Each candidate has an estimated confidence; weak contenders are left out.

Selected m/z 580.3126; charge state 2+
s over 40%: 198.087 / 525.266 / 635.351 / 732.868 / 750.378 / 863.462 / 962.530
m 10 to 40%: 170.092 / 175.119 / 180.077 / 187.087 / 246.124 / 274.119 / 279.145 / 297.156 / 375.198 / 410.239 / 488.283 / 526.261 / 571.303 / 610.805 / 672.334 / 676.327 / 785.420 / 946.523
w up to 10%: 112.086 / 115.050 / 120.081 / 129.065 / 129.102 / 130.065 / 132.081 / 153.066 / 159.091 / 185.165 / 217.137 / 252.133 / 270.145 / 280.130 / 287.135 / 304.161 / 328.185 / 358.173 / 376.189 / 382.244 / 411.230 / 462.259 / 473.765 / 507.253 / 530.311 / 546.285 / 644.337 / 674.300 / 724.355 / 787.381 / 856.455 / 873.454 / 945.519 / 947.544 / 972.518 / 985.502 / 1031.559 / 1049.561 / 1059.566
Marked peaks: imm. R-NH3 112.086 | imm. F 120.081 | a2 170.092 | y1 175.119 | b2-H2O 180.077 | b2 198.087 | b3-H2O 279.145 | b3-NH3 280.130 | y2-NH3 287.135 | b3 297.156 | y2 304.161 | internal VLD 328.185 | y3-NH3 358.173 | y3 375.198 | internal LDF 376.189 | a4 382.244 | b4 410.239 | y4 488.283 | b5-H2O 507.253 | b5 525.266 | parent-H2O^2+ 571.303 | y5 635.351 | a6 644.337 | b6 672.334 | y6 750.378 | b7 785.420 | b8 856.455 | y7 863.462 | y8 962.530 | b9 985.502 | y9 1031.559
Ranked matches:
- QS(-h2o)VLDFIAER	85%
- another sequence or form	15%
PTMs: dehydration on S2; Error: +6.3 ppm; Explained intensity: 72%; Backbone bonds with an ion: 9 of 9; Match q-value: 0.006; Protein: Transposase IS3/IS911 family protein (Amuc_0127, B2ULS7); Location: 19-28; Protein's organism: Akkermansia muciniphila; Neutral mass: 1158.611 Da; Order taken from the database: none

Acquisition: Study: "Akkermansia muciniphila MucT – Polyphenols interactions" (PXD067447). The biological material was derived from Akkermansia muciniphila ATCC BAA-835. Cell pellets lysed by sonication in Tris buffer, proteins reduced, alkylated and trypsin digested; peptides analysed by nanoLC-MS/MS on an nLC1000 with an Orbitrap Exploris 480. The sample: strain: MucT (ATCC BAA-835); material: cells; medium: basal medium; treatment: vehicle control; time: 12 h. Peptides were produced with trypsin as the protease. For these measurements the instrument was Orbitrap Exploris 480 and fragmentation was done by HCD.